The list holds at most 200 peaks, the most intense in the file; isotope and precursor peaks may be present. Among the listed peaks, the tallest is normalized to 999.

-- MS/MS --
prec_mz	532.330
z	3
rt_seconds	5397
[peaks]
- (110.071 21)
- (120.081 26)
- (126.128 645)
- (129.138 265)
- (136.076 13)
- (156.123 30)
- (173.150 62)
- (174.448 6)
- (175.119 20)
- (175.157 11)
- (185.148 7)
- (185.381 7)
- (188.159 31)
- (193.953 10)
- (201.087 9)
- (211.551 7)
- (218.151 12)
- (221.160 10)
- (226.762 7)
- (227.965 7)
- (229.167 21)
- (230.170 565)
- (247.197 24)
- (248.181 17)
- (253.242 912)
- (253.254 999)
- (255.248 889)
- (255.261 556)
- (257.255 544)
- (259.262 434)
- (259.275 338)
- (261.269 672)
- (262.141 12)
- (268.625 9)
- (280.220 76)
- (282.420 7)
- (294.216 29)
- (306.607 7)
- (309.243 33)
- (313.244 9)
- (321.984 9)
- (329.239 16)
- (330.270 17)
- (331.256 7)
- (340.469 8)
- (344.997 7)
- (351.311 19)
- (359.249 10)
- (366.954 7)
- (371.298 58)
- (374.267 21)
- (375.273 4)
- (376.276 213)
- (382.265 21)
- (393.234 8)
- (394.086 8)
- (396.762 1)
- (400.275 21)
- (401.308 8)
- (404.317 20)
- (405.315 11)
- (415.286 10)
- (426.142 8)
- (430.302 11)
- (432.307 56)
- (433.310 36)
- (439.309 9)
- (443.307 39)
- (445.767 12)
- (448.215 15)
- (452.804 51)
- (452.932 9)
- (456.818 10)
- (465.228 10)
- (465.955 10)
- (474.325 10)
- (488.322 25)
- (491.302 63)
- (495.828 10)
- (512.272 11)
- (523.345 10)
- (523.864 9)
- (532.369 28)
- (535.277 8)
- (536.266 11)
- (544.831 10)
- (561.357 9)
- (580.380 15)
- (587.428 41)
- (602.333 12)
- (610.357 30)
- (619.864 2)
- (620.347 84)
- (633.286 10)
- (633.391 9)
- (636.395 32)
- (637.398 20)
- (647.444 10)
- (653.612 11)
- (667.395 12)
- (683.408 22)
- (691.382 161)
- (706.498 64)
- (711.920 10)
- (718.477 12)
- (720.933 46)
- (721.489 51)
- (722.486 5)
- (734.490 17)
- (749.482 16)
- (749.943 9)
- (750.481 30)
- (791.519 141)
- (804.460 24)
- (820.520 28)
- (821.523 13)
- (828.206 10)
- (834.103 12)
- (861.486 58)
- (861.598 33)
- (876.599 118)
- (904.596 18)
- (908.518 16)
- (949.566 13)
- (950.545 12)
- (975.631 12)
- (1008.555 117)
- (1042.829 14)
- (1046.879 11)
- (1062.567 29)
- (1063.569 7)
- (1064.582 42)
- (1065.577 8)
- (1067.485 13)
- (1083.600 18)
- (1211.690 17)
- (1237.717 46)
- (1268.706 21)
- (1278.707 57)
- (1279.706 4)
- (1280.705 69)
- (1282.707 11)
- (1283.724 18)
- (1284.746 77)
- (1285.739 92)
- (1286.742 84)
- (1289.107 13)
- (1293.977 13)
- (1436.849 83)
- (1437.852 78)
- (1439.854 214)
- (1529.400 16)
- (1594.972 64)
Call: (tmt)-K(tmt)FGIAEDK(tmt) (90%)
PTMs: a TMT 6/10/11-plex tag on the N-terminus, a TMT 6/10/11-plex tag on K1 and a TMT 6/10/11-plex tag on K8 | Bond coverage: 7 of 7 | Protein match: Elongation factor 2 (MGAL_10B026869, A0A8B6EYD8) | Location: 237-244 | Neutral mass: 1593.968 Da | Order not fixed by the main ion series: none
Peak identities: 376.276 is y1, 491.302 is y2, 620.347 is y3, 691.382 is y4, 804.460 is y5, 861.486 is y6, 1008.555 is y7, 587.428 is b1, 294.216 is b1 2+, 734.490 is b2, 791.519 is b3, 904.596 is b4, 452.804 is b4 2+, 975.631 is b5, 488.322 is b5 2+, 610.357 is b7 2+, 359.249 is y1-NH3, 602.333 is y3-H2O, 706.498 is a2, 1594.972 is prec, 120.081 is imm F, 230.170 is cleaved tag, 126.128 is reporter, 129.138 is reporter

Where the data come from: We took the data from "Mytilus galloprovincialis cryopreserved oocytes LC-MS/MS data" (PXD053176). Taxonomy: Mytilus galloprovincialis. Conditions of this sample: material: oocytes; multiplexed conditions: seawater control, DMSO 1.5 M, ethylene glycol 1.5 M, each cryoprotectant with flash freezing or monitored slow freezing; fraction: 5. Proteolysis: trypsin. These spectra were measured on LTQ Orbitrap Elite.